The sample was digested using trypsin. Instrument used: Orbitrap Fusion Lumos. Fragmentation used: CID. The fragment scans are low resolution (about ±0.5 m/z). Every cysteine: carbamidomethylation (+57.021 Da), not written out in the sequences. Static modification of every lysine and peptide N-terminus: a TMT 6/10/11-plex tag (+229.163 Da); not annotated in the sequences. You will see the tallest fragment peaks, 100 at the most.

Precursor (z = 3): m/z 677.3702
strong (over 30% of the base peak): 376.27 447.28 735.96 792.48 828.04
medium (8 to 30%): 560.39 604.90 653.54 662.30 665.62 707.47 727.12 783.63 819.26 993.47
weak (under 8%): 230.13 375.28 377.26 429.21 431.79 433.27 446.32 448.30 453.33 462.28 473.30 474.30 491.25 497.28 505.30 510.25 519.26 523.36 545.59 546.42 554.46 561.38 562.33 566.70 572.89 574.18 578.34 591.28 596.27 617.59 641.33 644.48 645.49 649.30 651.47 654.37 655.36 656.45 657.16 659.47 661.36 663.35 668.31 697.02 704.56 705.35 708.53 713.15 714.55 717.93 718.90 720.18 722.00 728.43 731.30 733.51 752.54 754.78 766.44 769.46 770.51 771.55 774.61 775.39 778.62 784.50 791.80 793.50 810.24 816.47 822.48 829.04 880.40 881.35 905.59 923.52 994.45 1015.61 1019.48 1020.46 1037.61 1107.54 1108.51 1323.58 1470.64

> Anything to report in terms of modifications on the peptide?
No, nothing to report.

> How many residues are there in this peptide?
A total of 14 residues.

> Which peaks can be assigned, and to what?
376.27,y1
447.28,y2
560.39,y3
707.47,y4
822.48,y5
923.52,y6
1037.61,y7
727.12,y11(2+)
770.51,y12(2+)
578.34,b3
766.44,b5
880.40,b6
993.47,b7
497.28,b7(2+)
1107.54,b8
554.46,b8(2+)
604.90,b9(2+)
1323.58,b10
735.96,b11(2+)
792.48,b12(2+)
828.04,b13(2+)
510.25,y7-H2O(2+)
717.93,y11-H2O(2+)
473.30,b2-H2O
661.36,b4-H2O
653.54,b10-H2O(2+)
783.63,b12-H2O(2+)
662.30,b10(2+) or b4-NH3
819.26,b13-H2O(2+) or b13-NH3(2+)
377.26,y1 isotope
448.30,y2 isotope
474.30,b2-H2O isotope
561.38,y3 isotope
708.53,y4 isotope
881.35,b6 isotope
994.45,b7 isotope
1108.51,b8 isotope

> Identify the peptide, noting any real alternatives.
NFSTSNLNTDFLAK, very strong

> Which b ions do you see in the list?
b3, b5, b6, b7, b8, b9, b10, b11, b12 and b13.

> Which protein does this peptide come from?
Mdm2-binding protein (MTBP, Q96DY7), residues 268 to 281.

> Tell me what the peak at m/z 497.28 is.
m/z 497.28 = b7(2+); the first 7 residues (NFSTSNL), charge 2+.